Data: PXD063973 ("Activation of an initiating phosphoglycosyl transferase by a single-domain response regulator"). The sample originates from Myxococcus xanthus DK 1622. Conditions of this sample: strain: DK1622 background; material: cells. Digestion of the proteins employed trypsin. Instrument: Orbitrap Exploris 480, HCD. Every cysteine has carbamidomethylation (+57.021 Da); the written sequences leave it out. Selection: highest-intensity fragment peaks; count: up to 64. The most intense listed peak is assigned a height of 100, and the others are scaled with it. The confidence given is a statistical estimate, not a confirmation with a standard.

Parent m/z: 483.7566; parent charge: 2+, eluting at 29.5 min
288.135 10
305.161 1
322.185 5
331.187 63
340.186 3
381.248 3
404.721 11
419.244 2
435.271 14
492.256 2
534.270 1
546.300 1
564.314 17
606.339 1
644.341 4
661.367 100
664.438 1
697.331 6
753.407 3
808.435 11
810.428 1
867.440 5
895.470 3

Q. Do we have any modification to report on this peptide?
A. No, none to report.

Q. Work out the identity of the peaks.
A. y2 +FR 322.19 | y3 +L 435.27 | y4 +E 564.31 | y5 +P 661.37 | y5^2+ 331.19 | y6 +F 808.44 | y6^2+ 404.72 | y7 +S 895.47 | y2-NH3 305.16 | y4-H2O 546.30 | y5-NH3 644.34 | b3-H2O 288.14 | PEL internal 340.19

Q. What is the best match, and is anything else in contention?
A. ASFPELFR
Reliability: confident, 99%
Probable co-eluting peptide: VGIYDMLR [z=2] - y3 419.24 | y4 534.27 | y5 697.33 | y7 867.44